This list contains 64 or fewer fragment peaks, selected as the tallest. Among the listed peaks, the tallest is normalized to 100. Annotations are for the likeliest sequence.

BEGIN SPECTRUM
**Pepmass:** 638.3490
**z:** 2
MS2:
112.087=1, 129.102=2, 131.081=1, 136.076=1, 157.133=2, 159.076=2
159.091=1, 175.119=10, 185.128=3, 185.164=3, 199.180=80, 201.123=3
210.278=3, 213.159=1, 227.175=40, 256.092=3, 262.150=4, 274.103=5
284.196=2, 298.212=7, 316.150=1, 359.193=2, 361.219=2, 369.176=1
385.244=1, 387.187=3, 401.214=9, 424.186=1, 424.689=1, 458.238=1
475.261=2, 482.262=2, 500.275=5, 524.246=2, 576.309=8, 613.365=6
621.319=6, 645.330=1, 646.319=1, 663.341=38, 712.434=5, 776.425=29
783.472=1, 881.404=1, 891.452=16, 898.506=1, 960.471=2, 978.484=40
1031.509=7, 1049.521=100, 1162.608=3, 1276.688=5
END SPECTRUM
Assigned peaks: 175.119 -> y1, 262.150 -> y2, 361.219 -> y3, 475.261 -> y4, 576.309 -> y5, 663.341 -> y6, 776.425 -> y7, 891.452 -> y8, 978.484 -> y9, 1049.521 -> y10, 1162.608 -> y11, 227.175 -> b2, 298.212 -> b3, 385.244 -> b4, 500.275 -> b5, 458.238 -> y4-NH3, 645.330 -> y6-H2O, 646.319 -> y6-NH3, 960.471 -> y9-H2O, 1031.509 -> y10-H2O, 482.262 -> b5-H2O, 199.180 -> a2, 131.081 -> internal AS-CO, 157.133 -> internal IA-CO, 159.076 -> internal AS, 185.128 -> internal IA, 201.123 -> internal IS, 256.092 -> internal ASD-H2O, 274.103 -> internal ASD, 316.150 -> internal SDI, 387.187 -> internal IASD, 112.087 -> immonium R-NH3
Candidate: LIASDISTNVSR (confidence 99%)
Modifications: none
Cleavages seen: 11 of 11
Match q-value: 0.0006
Protein's organism: Nitrososphaera viennensis
Observed mass: 1274.683 Da
Specificity: one end was not made by the enzyme
Order not fixed by the main ion series: none

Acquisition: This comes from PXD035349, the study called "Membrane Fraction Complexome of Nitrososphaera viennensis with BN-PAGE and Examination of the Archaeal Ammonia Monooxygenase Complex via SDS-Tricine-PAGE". Organism of origin: Nitrososphaera viennensis EN76. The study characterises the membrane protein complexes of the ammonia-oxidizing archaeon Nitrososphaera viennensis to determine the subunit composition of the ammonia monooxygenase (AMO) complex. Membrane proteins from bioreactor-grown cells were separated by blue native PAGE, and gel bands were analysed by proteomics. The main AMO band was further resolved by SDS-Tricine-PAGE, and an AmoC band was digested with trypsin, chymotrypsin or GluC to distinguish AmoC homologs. Recorded for this sample: strain: EN76; material: membrane fraction; medium: freshwater medium with ammonium chloride and pyruvate; setting: continuous bioreactor culture; extract: n-dodecyl-beta-D-maltoside solubilised membrane proteins, gel bands. Proteins were cut into peptides with trypsin. Run on Q Exactive HF. Peaks come from MaxQuant's processed lists, in which most multiply charged fragments are given as 1+.